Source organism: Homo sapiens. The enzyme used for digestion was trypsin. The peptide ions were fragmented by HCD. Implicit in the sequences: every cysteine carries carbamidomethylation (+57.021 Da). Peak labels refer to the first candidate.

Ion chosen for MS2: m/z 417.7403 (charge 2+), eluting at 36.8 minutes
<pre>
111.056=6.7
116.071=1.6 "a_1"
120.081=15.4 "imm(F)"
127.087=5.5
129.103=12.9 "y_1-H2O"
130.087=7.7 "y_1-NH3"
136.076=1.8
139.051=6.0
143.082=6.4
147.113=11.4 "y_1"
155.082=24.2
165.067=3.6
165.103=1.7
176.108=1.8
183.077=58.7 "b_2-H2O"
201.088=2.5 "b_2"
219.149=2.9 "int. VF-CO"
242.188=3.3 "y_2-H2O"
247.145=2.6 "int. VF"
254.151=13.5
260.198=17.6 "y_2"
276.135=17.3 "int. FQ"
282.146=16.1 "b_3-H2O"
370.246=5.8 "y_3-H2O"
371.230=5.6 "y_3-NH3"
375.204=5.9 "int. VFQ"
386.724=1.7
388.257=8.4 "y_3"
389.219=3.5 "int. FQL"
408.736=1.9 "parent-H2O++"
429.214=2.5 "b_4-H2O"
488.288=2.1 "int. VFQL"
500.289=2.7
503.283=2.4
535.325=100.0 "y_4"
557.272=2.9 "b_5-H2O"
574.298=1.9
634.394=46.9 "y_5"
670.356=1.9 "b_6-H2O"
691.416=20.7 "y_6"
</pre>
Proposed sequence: [+42.0106]-TGVFQLK (0.99)
Theoretical neutral mass: 833.4647 Da | Error: +1.6 ppm | Intensity explained: 83% | Bond coverage: 6 of 6